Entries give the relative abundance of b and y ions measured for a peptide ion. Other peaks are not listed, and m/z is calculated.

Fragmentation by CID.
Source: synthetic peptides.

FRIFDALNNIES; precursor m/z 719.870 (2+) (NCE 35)
235.09,"50" [y2]
304.18,"50" [b2]
348.18,"40" [y3]
417.26,"40" [b3]
462.22,"40" [y4]
489.26,"30" [b8^2+]
546.29,"240" [b9^2+]
564.33,"110" [b4]
576.26,"140" [y5]
602.83,"549" [b10^2+]
646.34,"90" [y11^2+]
667.35,"999" [b11^2+]
679.36,"280" [b5]
689.35,"160" [y6]
750.39,"120" [b6]
760.38,"40" [y7]
863.48,"420" [b7]
875.41,"90" [y8]
977.52,"220" [b8]
1022.48,"30" [y9]
1091.56,"240" [b9]
1135.56,"30" [y10]
1204.65,"629" [b10]

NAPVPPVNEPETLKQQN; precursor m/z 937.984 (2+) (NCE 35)
382.21,"20" [b4]
517.27,"40" [y4]
630.36,"30" [y5]
675.38,"10" [b7]
731.40,"20" [y6]
747.38,"999" [y13^2+]
845.44,"440" [y15^2+]
860.45,"10" [y7]
871.96,"90" [b16^2+]
880.96,"60" [y16^2+]
918.47,"60" [b9]
957.50,"60" [y8]
1086.54,"10" [y9]
1144.56,"10" [b11]
1200.59,"30" [y10]
1245.61,"20" [b12]
1358.70,"50" [b13]
1396.71,"20" [y12]
1486.79,"10" [b14]
1493.76,"220" [y13]
1614.85,"10" [b15]
1689.88,"20" [y15]

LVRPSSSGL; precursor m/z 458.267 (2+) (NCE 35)
132.10,"40" [y1]
189.12,"210" [y2]
213.16,"150" [b2]
276.16,"100" [y3]
363.19,"50" [y4]
364.21,"40" [b7^2+]
369.26,"999" [b3]
392.72,"380" [b8^2+]
401.72,"20" [y8^2+]
450.22,"10" [y5]
547.27,"919" [y6]
553.35,"110" [b5]
640.38,"220" [b6]
703.37,"619" [y7]
727.41,"450" [b7]
784.43,"460" [b8]
802.44,"50" [y8]